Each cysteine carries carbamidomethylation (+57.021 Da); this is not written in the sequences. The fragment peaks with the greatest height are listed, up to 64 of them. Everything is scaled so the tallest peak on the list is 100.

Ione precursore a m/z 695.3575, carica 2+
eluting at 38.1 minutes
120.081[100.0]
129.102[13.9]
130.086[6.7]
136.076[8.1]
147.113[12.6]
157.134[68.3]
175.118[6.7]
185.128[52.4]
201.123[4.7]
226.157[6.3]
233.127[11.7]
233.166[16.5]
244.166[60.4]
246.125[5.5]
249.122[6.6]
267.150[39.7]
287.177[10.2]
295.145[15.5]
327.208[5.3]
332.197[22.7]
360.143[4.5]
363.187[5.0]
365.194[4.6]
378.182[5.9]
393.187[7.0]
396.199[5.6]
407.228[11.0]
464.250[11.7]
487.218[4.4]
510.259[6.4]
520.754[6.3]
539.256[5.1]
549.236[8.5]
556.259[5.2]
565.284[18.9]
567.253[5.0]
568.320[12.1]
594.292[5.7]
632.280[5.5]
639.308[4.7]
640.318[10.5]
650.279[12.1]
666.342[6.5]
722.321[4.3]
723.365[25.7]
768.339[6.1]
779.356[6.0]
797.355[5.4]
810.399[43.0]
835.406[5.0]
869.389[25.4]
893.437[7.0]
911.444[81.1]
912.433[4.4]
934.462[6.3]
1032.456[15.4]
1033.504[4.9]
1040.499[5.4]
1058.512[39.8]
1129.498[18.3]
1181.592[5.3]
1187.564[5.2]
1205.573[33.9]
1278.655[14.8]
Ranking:
- AIFFTSGTTGYPK	0.99
Monoisotopic mass: 1388.6976 Da; Error: +2.0 ppm; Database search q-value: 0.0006; Protein: Acyl-coenzyme A synthetase ACSM1, mitochondrial (Acsm1, Q91VA0); Taxon: Mus musculus; Termini: one end was not made by the enzyme; Order not fixed by the main ion series: A1-I2
Assignments: 120.081 (F immonium), 129.102 (y1-H2O), 130.086 (y1-NH3), 136.076 (Y immonium), 147.113 (y1), 157.134 (a2), 185.128 (b2), 226.157 (y2-H2O), 244.166 (y2), 249.122 (internal FT), 267.150 (internal FF-CO), 295.145 (internal FF), 332.197 (b3), 407.228 (y3), 464.250 (y4), 520.754 (y10-H2O^2), 594.292 (y11-H2O^2), 666.342 (y6), 723.365 (y7), 810.399 (y8), 893.437 (y9-H2O), 911.444 (y9), 1040.499 (y10-H2O), 1058.512 (y10), 1187.564 (y11-H2O), 1205.573 (y11)

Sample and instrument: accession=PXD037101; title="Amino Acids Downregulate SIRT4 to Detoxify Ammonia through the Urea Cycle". The origin of the sample is Mus musculus. Sample details: material: liver; extract: carbamyl-lysine peptide immunoenrichment. The enzyme used for digestion was trypsin. Recorded with HCD fragmentation (instrument: Orbitrap Fusion Lumos).